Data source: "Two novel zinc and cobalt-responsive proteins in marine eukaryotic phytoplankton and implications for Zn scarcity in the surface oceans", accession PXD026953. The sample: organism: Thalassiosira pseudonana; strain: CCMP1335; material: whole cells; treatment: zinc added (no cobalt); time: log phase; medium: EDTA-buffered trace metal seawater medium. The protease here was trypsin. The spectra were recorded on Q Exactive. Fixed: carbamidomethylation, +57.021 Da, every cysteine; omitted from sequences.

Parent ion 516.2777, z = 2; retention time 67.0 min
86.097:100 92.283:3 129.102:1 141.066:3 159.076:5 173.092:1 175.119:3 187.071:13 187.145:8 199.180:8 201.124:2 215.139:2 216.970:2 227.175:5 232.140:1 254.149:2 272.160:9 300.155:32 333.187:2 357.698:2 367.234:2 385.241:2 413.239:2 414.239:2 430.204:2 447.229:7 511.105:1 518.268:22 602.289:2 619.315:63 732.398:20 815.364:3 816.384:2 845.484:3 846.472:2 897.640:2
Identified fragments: 175.119 y1; 232.140 y2; 333.187 y3; 447.229 y4; 518.268 y5; 619.315 y6; 732.398 y7; 845.484 y8; 187.071 b2; 300.155 b3; 413.239 b4; 430.204 y4-NH3; 602.289 y6-NH3; 357.698 y7-H2O²⁺; 414.239 y8-H2O²⁺; 159.076 a2; 272.160 a3; 385.241 a4; 173.092 TA internal; 187.145 LT-CO internal; 199.180 LL-CO internal; 215.139 LT internal; 227.175 LL internal; 86.097 Imm-L/I
Putative peptide: ADLLTANTGR, almost certain
PTMs: none; Calculated mass: 1030.5407 Da; Precursor error: +0.1 ppm; Intensity explained: 93%; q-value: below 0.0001; Source protein: Uncharacterized protein (THAPSDRAFT_24512, B8CAG8); Protein positions: 148-157; Precursor neutral mass: 1030.541 Da; Stretches of unproven order: A1-D2